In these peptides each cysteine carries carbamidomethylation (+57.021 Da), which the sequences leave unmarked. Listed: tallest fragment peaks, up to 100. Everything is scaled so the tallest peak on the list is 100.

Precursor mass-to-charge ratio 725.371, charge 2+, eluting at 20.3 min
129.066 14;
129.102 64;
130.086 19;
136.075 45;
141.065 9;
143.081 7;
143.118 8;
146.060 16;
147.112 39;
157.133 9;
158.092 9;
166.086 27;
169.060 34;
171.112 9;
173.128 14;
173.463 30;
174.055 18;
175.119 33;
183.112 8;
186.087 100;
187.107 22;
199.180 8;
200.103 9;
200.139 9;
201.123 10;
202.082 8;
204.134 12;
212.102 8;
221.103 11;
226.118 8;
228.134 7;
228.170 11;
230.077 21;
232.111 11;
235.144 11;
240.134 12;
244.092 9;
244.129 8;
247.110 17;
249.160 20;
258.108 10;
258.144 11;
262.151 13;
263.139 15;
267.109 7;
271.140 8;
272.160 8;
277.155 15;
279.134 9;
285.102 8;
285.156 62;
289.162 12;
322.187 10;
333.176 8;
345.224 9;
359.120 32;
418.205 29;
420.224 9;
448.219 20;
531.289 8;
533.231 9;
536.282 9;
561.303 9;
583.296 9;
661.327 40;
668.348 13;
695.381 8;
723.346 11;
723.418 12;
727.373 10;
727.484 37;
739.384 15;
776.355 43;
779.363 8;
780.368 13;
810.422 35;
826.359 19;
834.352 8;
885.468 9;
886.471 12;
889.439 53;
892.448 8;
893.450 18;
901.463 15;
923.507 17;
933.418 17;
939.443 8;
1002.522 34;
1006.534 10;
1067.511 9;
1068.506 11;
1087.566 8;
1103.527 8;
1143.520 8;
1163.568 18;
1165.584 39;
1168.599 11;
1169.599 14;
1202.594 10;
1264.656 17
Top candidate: GQVYILN[Deamidated]KDEGGR
Certainty: 99%
Mods: deamidation on N7
Formula: C62H100N18O22
Theoretical neutral mass: 1448.7260 Da
Matched intensity: 38%
Precursor neutral mass: 1448.727 Da
Ion assignments:
m/z 136.075: immonium Y
m/z 158.092: a2
m/z 169.060: b2-NH3
m/z 175.119: y1
m/z 186.087: b2
m/z 244.092: internal-EGG
m/z 285.156: b3
m/z 289.162: y3
m/z 359.120: internal-DEGG
m/z 418.205: y4
m/z 420.224: a4
m/z 448.219: b4
m/z 533.231: y5
m/z 561.303: b5
m/z 583.296: y10++
m/z 661.327: y6
m/z 776.355: y7
m/z 889.439: y8
m/z 1002.522: y9
m/z 1165.584: y10
m/z 1264.656: y11

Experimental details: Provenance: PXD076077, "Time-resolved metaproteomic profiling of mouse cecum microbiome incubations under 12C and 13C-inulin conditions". Cecal microbial cells incubated anaerobically at 37 °C in 10-fold diluted Gifu medium with 4 g/l inulin or U-13C-inulin; proteins trypsin-digested; label-free DDA LC-MS/MS on Orbitrap Fusion. The peptides result from digestion with trypsin. Precursors were fragmented using HCD; instrument: Orbitrap Fusion.